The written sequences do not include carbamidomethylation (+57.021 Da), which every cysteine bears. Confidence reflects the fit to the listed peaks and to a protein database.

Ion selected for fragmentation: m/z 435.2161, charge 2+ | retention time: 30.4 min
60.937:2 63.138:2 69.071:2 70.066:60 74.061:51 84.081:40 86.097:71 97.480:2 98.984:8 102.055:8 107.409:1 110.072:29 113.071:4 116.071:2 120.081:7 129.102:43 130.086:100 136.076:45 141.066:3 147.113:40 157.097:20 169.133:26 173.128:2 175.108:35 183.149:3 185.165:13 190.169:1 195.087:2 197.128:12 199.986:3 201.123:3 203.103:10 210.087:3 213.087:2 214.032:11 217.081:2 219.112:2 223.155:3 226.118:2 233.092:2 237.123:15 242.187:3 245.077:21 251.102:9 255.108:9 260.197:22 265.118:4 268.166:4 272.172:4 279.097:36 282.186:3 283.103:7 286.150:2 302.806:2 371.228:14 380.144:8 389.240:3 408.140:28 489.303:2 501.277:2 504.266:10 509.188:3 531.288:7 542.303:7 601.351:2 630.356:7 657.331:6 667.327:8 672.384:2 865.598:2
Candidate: TTYDEIK 98%
Mods: none; Elemental formula: C38H60N8O15; Precursor mass error: -0.2 ppm; Matched intensity: 68%; Backbone bonds with an ion: 5 of 6; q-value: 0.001; Precursor neutral mass: 868.418 Da
Ion assignments: {"y1": 147.113, "y2": 260.197, "y3": 389.240, "y4": 504.266, "y5": 667.327, "b2": 203.103, "y1-H2O": 129.102, "y1-NH3": 130.086, "y2-H2O": 242.187, "y3-H2O": 371.228, "a1": 74.061, "a2": 175.108, "DE-CO internal": 217.081, "TY-CO internal": 237.123, "DE internal": 245.077, "YD-CO internal": 251.102, "TY internal": 265.118, "YD internal": 279.097, "TYD internal": 380.144, "YDE internal": 408.140, "TYDE internal": 509.188, "Imm-K-NH3": 84.081, "Imm-L/I": 86.097, "Imm-E": 102.055, "Imm-Y": 136.076}

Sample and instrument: Species: Saccharomyces cerevisiae. Conditions of this sample: medium: YPD. Digestion enzyme: trypsin. Spectra were acquired on Q Exactive HF.